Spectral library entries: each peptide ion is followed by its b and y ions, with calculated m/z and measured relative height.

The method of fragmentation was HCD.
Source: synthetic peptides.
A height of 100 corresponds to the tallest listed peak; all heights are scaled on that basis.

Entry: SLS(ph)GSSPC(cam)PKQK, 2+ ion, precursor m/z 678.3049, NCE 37
147.113 25 y1
275.171 41 y2
368.122 19 b3
379.205 13 y6 2+
403.266 15 y3
500.319 100 y4
660.350 19 y5
757.403 97 y6
844.435 60 y7
931.467 30 y8
988.488 59 y9

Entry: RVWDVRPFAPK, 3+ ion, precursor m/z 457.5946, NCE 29
147.113 5 y1
244.166 19 y2
256.177 3 b2
315.203 2 y3
406.730 3 b6 2+
407.750 100 y7 2+
442.256 1 b3
528.791 13 b8 2+
557.283 85 b4
559.324 5 y5
564.309 65 b9 2+
612.835 2 b10 2+
656.352 2 b5

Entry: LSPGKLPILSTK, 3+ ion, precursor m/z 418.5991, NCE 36
147.113 40 y1
201.123 47 b2
248.160 35 y2
298.176 3 b3
329.710 6 y6 2+
335.193 62 y3
448.277 63 y4
483.293 8 b5
527.337 6 y10 2+
561.361 14 y5
596.377 3 b6
658.413 100 y6
693.429 4 b7
771.497 24 y7
806.513 1 b8
899.592 6 y8
956.614 16 y9

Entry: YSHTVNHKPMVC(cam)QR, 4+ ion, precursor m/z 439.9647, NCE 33
175.119 16 y1
232.108 4 y3 2+
251.103 4 b2
281.642 1 y4 2+
303.178 21 y2
323.163 3 b8 3+
352.513 4 y8 3+
388.162 6 b3
390.527 2 y9 3+
395.689 24 y6 2+
399.194 1 b10 3+
420.193 1 b7 2+
423.550 1 y10 3+
457.232 1 y11 3+
459.736 7 y7 2+
463.208 75 y3
484.241 2 b8 2+
489.209 6 b4
502.919 3 y12 3+
528.266 5 y8 2+
531.929 4 y13 3+
532.767 2 b9 2+
562.277 31 y4
585.287 5 y9 2+
588.278 2 b5
598.287 3 b10 2+
685.345 7 y11 2+
693.317 13 y5
702.321 3 b6
790.370 100 y6
839.379 3 b7
918.465 6 y7

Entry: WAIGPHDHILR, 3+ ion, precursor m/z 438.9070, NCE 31
175.119 35 y1
258.124 20 b2
269.677 6 y4 2+
288.203 19 y2
327.190 4 y5 2+
395.720 53 y6 2+
401.287 20 y3
444.246 49 y7 2+
472.757 100 y8 2+
529.299 44 y9 2+
538.346 52 y4
564.817 43 y10 2+
653.373 45 y5
790.432 23 y6
887.485 9 y7
944.506 23 y8

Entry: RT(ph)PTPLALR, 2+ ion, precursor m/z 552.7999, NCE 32
175.119 23 y1
338.122 75 b2
569.377 8 y5
670.425 1 y6
746.360 3 b6
767.477 100 y7
817.397 3 b7
930.481 6 b8

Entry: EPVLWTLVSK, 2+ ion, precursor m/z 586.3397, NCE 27
147.113 4 y1
227.103 2 b2
234.145 18 y2
326.171 2 b3
333.213 10 y3
367.216 2 y6 2+
423.758 7 y7 2+
439.255 2 b4
446.297 10 y4
473.292 2 y8 2+
521.818 7 y9 2+
547.345 72 y5
733.424 100 y6
846.508 38 y7
945.577 14 y8